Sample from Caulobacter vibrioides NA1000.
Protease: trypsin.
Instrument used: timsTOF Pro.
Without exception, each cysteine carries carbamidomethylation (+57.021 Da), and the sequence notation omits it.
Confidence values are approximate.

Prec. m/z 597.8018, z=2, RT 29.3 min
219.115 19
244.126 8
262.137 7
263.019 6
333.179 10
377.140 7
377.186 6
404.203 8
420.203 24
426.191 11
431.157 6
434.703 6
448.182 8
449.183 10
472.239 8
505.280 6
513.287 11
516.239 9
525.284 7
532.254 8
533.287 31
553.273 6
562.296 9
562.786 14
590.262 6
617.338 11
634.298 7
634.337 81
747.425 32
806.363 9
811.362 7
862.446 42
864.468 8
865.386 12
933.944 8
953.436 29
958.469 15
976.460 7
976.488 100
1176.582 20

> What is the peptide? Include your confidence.
#1 AFNDITLSADK: 99%

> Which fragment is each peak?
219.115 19 b2
244.126 8 y2-H2O
262.137 7 y2
263.019 6 unknown
333.179 10 y3
377.140 7 unknown
377.186 6 unknown
404.203 8 unknown
420.203 24 y4
426.191 11 unknown
431.157 6 b4-NH3
434.703 6 unknown
448.182 8 b4
449.183 10 unknown
472.239 8 unknown
505.280 6 unknown
513.287 11 unknown
516.239 9 unknown
525.284 7 unknown
532.254 8 unknown
533.287 31 y5
553.273 6 y10-H2O++
562.296 9 y10++
562.786 14 unknown
590.262 6 unknown
617.338 11 unknown
634.298 7 unknown
634.337 81 y6
747.425 32 y7
806.363 9 unknown
811.362 7 unknown
862.446 42 b8
864.468 8 unknown
865.386 12 unknown
933.944 8 unknown
953.436 29 unknown
958.469 15 y9-H2O
976.460 7 unknown
976.488 100 y9
1176.582 20 unknown